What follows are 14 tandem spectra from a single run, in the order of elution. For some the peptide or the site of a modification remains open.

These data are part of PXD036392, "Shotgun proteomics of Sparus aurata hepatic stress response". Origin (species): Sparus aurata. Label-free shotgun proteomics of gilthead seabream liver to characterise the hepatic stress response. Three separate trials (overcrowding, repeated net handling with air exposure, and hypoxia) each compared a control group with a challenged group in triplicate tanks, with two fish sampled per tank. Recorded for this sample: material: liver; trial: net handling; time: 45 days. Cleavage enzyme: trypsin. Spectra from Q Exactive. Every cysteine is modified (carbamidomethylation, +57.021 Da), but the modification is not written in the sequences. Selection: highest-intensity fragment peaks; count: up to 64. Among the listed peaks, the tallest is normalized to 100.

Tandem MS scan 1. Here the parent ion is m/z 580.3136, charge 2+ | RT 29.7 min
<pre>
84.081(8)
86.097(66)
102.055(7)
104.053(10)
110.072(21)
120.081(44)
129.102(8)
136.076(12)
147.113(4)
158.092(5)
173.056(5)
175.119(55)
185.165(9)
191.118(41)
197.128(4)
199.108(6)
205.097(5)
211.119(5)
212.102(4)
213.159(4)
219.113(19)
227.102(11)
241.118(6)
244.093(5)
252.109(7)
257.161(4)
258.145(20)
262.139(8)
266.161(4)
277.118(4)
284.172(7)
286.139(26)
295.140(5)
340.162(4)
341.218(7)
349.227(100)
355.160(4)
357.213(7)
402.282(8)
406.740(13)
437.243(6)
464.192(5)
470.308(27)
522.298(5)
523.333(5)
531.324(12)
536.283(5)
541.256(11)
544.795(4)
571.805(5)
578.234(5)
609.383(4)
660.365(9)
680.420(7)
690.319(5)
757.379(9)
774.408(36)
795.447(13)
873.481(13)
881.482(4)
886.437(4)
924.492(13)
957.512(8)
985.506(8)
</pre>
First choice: AFEDARPVVR, almost certain, 99%
Precursor mass error: -1.6 ppm
What each peak is: 102.06 [imm E] | 120.08 [imm F] | 158.09 [y1-NH3] | 175.12 [y1] | 191.12 [a2] | 197.13 [internal PV] | 219.11 [b2] | 257.16 [y2-NH3] | 277.12 [internal FE] | 349.23 [y6++] | 406.74 [y7++] | 470.31 [y4] | 536.28 [y9-NH3++] | 544.80 [y9++] | 571.81 [precursor-NH3++] | 609.38 [y5-NH3] | 680.42 [y6-NH3] | 690.32 [b6] | 795.45 [y7-NH3] | 886.44 [b8] | 924.49 [y8-NH3] | 957.51 [a9] | 985.51 [b9]

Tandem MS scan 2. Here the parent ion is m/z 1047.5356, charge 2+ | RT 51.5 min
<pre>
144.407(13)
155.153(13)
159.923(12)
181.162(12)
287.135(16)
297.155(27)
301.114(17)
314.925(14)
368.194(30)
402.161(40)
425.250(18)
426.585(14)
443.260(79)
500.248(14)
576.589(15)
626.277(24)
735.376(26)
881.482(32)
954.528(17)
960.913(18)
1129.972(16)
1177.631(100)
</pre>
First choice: [-17.0265]-QITGQDYKPGAAPAQAAPAQK, about even, 60%
What each peak is: 287.14 [internal TGQ] | 297.16 [internal PAQ] | 301.11 [internal GQD] | 368.19 [internal APAQ] | 402.16 [internal TGQD] | 425.25 [y4-H2O] | 443.26 [y4] | 626.28 [b6] | 881.48 [y9] | 1177.63 [y13]

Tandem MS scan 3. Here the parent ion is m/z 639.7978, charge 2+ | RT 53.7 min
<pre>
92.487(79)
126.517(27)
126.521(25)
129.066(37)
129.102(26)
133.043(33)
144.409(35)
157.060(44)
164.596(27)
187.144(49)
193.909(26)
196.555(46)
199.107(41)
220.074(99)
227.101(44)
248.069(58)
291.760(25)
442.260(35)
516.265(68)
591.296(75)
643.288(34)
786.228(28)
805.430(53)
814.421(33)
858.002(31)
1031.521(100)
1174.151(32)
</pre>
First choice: CSPETLSDLEK, highly likely, 90%
Precursor mass error: +0.1 ppm | Taxon: Sparus aurata
What each peak is: 129.10 [y1-H2O] | 133.04 [a1] | 199.11 [internal PE-CO] | 220.07 [a2] | 227.10 [internal PE] | 248.07 [b2] | 516.27 [y9++] | 591.30 [y5] | 643.29 [internal PETLSD] | 805.43 [y7] | 1031.52 [y9]

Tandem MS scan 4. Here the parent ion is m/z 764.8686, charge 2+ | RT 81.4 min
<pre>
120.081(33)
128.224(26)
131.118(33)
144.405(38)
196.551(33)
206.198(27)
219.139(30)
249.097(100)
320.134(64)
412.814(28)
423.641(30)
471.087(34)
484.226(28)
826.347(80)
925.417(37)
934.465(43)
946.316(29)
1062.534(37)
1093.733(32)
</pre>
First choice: [-17.0265]-QHAFQNSWGITTR, highly likely, 90%
Precursor mass error: +0.5 ppm | Taxon: Sparus aurata
What each peak is: 120.08 [imm F] | 249.10 [b2] | 320.13 [b3] | 934.47 [y8] | 1062.53 [y9]

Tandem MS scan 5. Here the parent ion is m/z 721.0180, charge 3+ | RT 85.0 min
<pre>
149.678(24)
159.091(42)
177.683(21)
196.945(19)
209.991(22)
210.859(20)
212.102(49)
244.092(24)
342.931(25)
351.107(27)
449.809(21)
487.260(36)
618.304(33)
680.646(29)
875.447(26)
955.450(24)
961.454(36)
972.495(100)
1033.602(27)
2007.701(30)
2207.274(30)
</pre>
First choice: NEGTVTAAPNFSPSGDAAVLDK, about even, 60%
What each peak is: 244.09 [b2] | 875.45 [y9] | 955.45 [b10] | 972.50 [y10]

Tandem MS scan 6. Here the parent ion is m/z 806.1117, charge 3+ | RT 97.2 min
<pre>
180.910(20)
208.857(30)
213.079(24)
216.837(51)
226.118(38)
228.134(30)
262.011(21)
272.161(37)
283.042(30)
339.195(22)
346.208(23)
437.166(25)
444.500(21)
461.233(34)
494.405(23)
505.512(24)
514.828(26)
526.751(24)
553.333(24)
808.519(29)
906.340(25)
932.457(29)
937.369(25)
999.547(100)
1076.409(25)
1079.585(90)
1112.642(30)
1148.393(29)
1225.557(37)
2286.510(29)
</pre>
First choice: VQQRPLLEDPQLPSGALIDQAK, highly likely, 90%
Precursor mass error: +0.5 ppm
What each peak is: 228.13 [b2] | 346.21 [y3] | 461.23 [y4] | 999.55 [y10] | 1079.59 [b9] | 1112.64 [y11]

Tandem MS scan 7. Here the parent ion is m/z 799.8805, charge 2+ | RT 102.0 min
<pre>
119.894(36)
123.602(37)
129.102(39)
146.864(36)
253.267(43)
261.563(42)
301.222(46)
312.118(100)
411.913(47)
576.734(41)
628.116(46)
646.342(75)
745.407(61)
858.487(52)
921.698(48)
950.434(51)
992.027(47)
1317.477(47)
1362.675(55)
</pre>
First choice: [-17.0265]-QEAAENDIVELEQK, highly likely, 90%
Precursor mass error: -0.4 ppm | Taxon: Sparus aurata
What each peak is: 129.10 [y1-H2O] | 312.12 [b3] | 646.34 [y5] | 745.41 [y6] | 858.49 [y7]

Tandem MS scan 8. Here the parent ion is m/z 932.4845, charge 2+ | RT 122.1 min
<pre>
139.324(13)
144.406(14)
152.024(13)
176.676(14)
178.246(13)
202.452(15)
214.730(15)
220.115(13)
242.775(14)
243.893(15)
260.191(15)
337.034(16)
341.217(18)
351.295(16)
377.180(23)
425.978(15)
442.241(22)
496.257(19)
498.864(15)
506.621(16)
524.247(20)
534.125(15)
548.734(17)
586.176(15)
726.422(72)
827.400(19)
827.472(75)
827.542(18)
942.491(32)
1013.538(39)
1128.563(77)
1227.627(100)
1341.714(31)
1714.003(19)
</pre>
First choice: AFTGFIVDADTPGIQVGR, highly likely, 90%
Precursor mass error: +1.0 ppm | Taxon: Sparus aurata
What each peak is: 341.22 [internal IQV] | 377.18 [b4] | 442.24 [y4-NH3] | 496.26 [a5] | 524.25 [b5] | 726.42 [y7] | 827.47 [y8] | 942.49 [y9] | 1013.54 [y10] | 1128.56 [y11] | 1227.63 [y12]

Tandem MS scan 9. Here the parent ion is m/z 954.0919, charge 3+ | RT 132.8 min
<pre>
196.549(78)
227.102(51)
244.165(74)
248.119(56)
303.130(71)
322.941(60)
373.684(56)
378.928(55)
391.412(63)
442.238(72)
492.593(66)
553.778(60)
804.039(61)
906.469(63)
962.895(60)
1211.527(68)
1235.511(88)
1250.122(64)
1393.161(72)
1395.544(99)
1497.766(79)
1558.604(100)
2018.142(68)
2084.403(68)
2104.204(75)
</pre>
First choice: SNTEILFGPTEIYCDESGSWSGDAPK, about even, 60%
What each peak is: 244.17 [y2] | 303.13 [b3] | 1235.51 [y12] | 1395.54 [y13] | 1558.60 [y14]

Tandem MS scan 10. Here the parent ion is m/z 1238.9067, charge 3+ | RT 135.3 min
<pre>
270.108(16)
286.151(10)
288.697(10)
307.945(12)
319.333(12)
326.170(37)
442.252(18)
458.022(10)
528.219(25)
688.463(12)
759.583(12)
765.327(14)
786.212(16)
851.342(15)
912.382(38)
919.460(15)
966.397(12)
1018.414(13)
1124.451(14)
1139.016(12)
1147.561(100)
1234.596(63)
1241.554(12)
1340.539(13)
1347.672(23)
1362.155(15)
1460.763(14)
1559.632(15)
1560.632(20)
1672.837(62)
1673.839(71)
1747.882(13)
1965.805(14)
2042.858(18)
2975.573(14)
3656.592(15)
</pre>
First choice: FHQDPASEPDSQGYTGPDIPDLLSPMNSAQCLVK, highly likely, 90%
Precursor mass error: +0.1 ppm | Taxon: Sparus aurata
What each peak is: 270.11 [internal GPD] | 326.17 [internal PDI] | 528.22 [b4] | 765.33 [b7-H2O] | 912.38 [b8] | 919.46 [y8] | 1124.45 [b10] | 1147.56 [y10] | 1234.60 [y11] | 1347.67 [y12] | 1460.76 [y13] | 1559.63 [b14] | 1560.63 [b14 isotope] | 1672.84 [y15] | 1673.84 [y15 isotope] | 2042.86 [b19]

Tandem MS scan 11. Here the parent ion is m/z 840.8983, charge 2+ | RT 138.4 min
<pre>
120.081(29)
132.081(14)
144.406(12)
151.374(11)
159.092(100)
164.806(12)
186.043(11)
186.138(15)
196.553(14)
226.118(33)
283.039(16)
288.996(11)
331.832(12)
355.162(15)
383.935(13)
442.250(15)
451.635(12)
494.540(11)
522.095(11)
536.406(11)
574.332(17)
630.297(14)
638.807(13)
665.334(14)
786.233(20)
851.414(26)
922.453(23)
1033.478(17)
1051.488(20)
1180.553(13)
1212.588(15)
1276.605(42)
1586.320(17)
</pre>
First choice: AFWPQEAWSQFAGR, highly likely, 90%
Precursor mass error: -1.4 ppm | Taxon: Sparus aurata
What each peak is: 120.08 [imm F] | 159.09 [imm W] | 226.12 [internal PQ] | 355.16 [internal PQE] | 630.30 [b5] | 638.81 [y11++] | 665.33 [y6] | 851.41 [y7] | 922.45 [y8] | 1033.48 [y9-H2O] | 1051.49 [y9] | 1276.61 [y11]

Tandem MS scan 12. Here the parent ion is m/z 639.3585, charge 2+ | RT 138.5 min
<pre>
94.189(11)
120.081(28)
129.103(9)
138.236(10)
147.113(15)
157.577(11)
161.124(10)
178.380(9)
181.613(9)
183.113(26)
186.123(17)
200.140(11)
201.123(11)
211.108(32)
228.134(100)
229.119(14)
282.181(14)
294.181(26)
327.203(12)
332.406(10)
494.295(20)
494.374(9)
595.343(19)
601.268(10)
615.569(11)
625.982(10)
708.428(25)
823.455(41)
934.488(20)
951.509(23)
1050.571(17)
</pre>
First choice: INVQDITSLFK, almost certain, 99%
Precursor mass error: -0.2 ppm | Taxon: Sparus aurata
What each peak is: 120.08 [imm F] | 129.10 [y1-H2O] | 147.11 [y1] | 183.11 [internal SL-H2O] | 200.14 [a2] | 201.12 [internal SL] | 211.11 [b2-NH3] | 228.13 [b2] | 229.12 [internal DI] | 294.18 [y2] | 327.20 [b3] | 494.30 [y4] | 595.34 [y5] | 708.43 [y6] | 823.46 [y7] | 934.49 [y8-NH3] | 951.51 [y8] | 1050.57 [y9]

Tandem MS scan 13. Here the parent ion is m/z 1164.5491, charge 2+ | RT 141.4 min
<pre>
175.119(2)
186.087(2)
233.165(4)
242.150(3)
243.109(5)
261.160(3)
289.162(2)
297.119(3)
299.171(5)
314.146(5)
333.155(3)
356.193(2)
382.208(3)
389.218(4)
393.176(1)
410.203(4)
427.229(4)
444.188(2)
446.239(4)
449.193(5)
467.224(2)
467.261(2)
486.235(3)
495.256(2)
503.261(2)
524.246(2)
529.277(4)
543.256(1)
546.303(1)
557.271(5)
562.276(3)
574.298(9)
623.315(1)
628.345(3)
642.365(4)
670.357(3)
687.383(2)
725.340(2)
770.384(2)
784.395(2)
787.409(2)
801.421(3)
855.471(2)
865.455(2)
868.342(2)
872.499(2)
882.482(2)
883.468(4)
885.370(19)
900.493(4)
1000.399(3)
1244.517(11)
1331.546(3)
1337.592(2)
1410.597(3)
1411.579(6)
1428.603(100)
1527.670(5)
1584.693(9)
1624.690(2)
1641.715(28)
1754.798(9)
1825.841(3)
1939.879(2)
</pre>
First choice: FLQNALGGVPSPFDCYLCNR, almost certain, 99%
Precursor mass error: +0.4 ppm | Taxon: Sparus aurata
What each peak is: 175.12 [y1] | 186.09 [internal NA] | 233.17 [a2] | 242.15 [internal LQ] | 243.11 [internal QN] | 261.16 [b2] | 289.16 [y2] | 299.17 [internal NAL] | 314.15 [internal QNA] | 356.19 [internal LQN] | 389.22 [b3] | 427.23 [internal LQNA] | 449.19 [y3] | 486.24 [b4-NH3] | 503.26 [b4] | 546.30 [a5] | 557.27 [b5-NH3] | 562.28 [y4] | 574.30 [b5] | 670.36 [b6-NH3] | 687.38 [b6] | 725.34 [y5] | 784.40 [b8-NH3] | 801.42 [b8] | 868.34 [y6-NH3] | 872.50 [a9] | 882.48 [b9-H2O] | 883.47 [b9-NH3] | 885.37 [y6] | 900.49 [b9] | 1000.40 [y7] | 1244.52 [y9] | 1331.55 [y10] | 1410.60 [y11-H2O] | 1411.58 [y11-NH3] | 1428.60 [y11] | 1527.67 [y12] | 1584.69 [y13] | 1624.69 [y14-NH3] | 1641.72 [y14] | 1754.80 [y15] | 1825.84 [y16] | 1939.88 [y17]

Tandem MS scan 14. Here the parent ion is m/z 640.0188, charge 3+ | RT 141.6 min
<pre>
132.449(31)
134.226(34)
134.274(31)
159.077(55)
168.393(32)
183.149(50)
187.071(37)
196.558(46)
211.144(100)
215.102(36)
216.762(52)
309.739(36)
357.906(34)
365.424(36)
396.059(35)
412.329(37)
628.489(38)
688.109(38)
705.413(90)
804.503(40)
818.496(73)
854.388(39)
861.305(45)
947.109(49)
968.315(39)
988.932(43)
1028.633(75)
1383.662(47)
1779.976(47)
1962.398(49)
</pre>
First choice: DATSTVDSLPLITGSIISK, about even, 60%
What each peak is: 159.08 [a2] | 187.07 [b2] | 705.41 [y7] | 818.50 [y8] | 1028.63 [y10]